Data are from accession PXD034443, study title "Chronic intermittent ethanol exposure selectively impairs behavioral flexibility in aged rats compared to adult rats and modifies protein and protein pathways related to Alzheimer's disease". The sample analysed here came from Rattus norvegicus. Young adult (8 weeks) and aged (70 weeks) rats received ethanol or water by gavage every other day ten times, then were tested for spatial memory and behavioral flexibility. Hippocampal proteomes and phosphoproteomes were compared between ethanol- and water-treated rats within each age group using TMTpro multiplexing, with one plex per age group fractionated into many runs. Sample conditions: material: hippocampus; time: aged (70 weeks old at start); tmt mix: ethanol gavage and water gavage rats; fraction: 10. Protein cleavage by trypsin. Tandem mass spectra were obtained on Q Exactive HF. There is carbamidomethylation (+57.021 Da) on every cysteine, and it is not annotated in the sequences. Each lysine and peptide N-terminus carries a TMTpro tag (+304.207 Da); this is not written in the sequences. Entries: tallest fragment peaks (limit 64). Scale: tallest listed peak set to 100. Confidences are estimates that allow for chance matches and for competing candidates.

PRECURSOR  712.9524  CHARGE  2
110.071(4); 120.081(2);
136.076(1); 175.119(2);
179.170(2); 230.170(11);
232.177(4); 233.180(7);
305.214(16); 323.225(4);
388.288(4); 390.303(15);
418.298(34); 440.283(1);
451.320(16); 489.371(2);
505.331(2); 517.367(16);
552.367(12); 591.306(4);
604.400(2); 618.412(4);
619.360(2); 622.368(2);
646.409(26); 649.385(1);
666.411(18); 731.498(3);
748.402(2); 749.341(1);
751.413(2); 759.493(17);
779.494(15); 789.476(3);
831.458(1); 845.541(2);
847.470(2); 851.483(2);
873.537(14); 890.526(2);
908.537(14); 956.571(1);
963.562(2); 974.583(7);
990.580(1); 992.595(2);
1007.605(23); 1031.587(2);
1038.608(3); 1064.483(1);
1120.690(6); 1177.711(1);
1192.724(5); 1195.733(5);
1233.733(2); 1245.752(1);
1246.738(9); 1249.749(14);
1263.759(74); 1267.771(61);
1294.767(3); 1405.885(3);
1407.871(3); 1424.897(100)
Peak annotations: 451.320 is y1, 552.367 is y2, 666.411 is y3, 779.494 is y4, 908.537 is y5, 1007.605 is y6, 418.298 is b1, 517.367 is b2, 646.409 is b3, 759.493 is b4, 873.537 is b5, 974.583 is b6, 649.385 is y3-NH3, 890.526 is y5-H2O, 990.580 is y6-NH3, 956.571 is b6-H2O, 390.303 is a1, 489.371 is a2, 618.412 is a3, 731.498 is a4, 845.541 is a5, 1424.897 is prec, 305.214 is whole tag
Possible sequences:
1. IVELNTK | almost certain
Molecular formula: C52[13C]14H115N11[15N]4O18 | Order taken from the database: none